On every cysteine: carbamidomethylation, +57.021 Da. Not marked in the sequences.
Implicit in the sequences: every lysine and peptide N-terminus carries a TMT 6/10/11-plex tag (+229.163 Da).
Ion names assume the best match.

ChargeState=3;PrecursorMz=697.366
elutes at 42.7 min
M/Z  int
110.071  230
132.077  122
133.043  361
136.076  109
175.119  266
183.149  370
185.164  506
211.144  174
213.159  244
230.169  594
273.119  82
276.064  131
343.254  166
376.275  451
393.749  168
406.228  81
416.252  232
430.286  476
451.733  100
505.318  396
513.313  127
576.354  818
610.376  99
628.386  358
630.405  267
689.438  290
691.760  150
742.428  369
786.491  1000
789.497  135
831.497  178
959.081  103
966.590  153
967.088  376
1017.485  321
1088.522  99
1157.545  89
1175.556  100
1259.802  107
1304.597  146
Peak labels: immonium C(cam) at 133.043; PL-CO internal at 183.149; PL internal at 211.144; intact tag at 230.169; CD internal at 276.064; b1 at 343.254; y1 at 376.275; y5²⁺ at 393.749; b2 at 430.286; y2 at 505.318; y3 at 576.354; b4-H2O at 610.376; b4 at 628.386; y4 at 689.438; b5 at 742.428; y5 at 786.491; b7 at 1017.485; b8 at 1088.522; b9-H2O at 1157.545; b9 at 1175.556; b10 at 1304.597
Leading candidate: LSPTNCDASEPLAEK (99%)
Modified residues: only the fixed ones
Elemental formula: C83[13C]8H150N20[15N]2O31S
Explained intensity: 66%
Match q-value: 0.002
Neutral mass: 2089.076 Da
Residues whose order the peaks leave open: P3-T4, C6-D7

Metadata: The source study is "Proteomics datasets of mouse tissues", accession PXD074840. Species of origin: Mus musculus. The sample: strain: C57BL/6N; sex: male and female mixed in TMT set. Digestion of the proteins employed trypsin. Data were collected with HCD fragmentation on Orbitrap Exploris 240.